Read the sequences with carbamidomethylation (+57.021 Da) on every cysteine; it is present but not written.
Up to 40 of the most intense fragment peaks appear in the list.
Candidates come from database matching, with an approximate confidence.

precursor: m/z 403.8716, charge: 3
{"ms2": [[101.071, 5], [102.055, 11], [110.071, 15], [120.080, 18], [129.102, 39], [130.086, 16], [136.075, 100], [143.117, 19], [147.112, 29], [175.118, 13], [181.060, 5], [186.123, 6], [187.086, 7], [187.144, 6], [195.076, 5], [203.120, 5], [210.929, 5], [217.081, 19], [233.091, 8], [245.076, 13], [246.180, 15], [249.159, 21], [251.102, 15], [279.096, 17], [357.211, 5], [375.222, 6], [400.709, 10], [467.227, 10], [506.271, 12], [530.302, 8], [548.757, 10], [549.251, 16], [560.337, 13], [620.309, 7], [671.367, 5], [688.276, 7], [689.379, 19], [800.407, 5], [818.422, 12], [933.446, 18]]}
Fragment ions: 102.055 -> imm(E) | 129.102 -> y(1)-H2O | 130.086 -> y(1)-NH3 | 136.075 -> imm(Y) | 147.112 -> y(1) | 186.123 -> int GK | 217.081 -> int DE-CO | 245.076 -> int DE | 246.180 -> y(2) | 249.159 -> a(2) | 251.102 -> int YD-CO | 279.096 -> int YD | 357.211 -> y(3)-H2O | 375.222 -> y(3) | 400.709 -> y(7)-H2O++ | 467.227 -> y(8)++ | 548.757 -> y(9)++ | 560.337 -> y(5) | 671.367 -> y(6)-H2O | 689.379 -> y(6) | 800.407 -> y(7)-H2O | 818.422 -> y(7) | 933.446 -> y(8)
Best hit: LYDEEGKEVK (confidence 99%)
Modifications: none; Bonds covered: 8 of 9; Protein match: Glutamic acid-rich protein-like (LOC116308865, A0A6P8J654); Protein positions: 66-75; Neutral mass: 1208.593 Da

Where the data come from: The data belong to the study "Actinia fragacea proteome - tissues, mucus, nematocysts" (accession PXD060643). Organism: Actinia fragacea. Recorded for this sample: extract: SDT buffer protein extract, trypsin digest. Digestion of the proteins employed trypsin. Spectra were acquired on Q Exactive HF.